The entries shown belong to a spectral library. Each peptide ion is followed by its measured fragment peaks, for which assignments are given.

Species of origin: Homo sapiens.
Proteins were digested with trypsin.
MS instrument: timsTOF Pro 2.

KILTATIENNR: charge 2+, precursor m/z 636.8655
270.144  0.034, 339.171  0.025, 378.148  0.031, 387.222  0.031 internal-LTAT, 422.287  0.026, 479.212  0.093
482.311  0.031, 532.238  0.028 y4, 550.238  0.123, 580.764  0.026, 601.261  0.024, 613.299  0.068
625.253  0.057, 628.362  0.036 precursor-NH3++, 642.204  0.038, 645.326  0.045 y5, 647.295  0.032, 656.298  0.030
663.323  0.172, 713.234  0.074, 725.313  0.035, 729.345  0.025 y6-NH3, 731.403  0.024, 738.323  0.029
739.445  0.034, 746.387  0.144 y6, 762.383  0.036, 772.295  0.075, 777.472  0.025, 800.395  0.037 y7-NH3
815.432  0.057, 817.415  0.172 y7, 825.368  0.171, 826.331  0.039, 828.327  0.031, 848.392  0.050
883.395  0.067, 886.372  0.035, 887.460  0.033, 902.467  0.049, 912.390  0.107, 918.455  0.390 y8
936.461  0.057, 938.445  0.026, 954.434  0.025, 954.538  0.044, 986.512  0.026, 1012.458  0.027
1013.540  0.059 y9-H2O, 1015.546  0.489, 1016.693  0.040, 1031.546  0.367 y9, 1045.166  0.030, 1047.526  0.379
1096.464  0.167, 1099.447  0.066, 1144.645  0.114 y10, 1159.509  0.029, 1195.604  0.079, 1210.564  0.048
1254.714  0.186, 1257.688  0.095, 1272.728  1.000 precursor, 1274.648  0.211
Est. probability: 0.99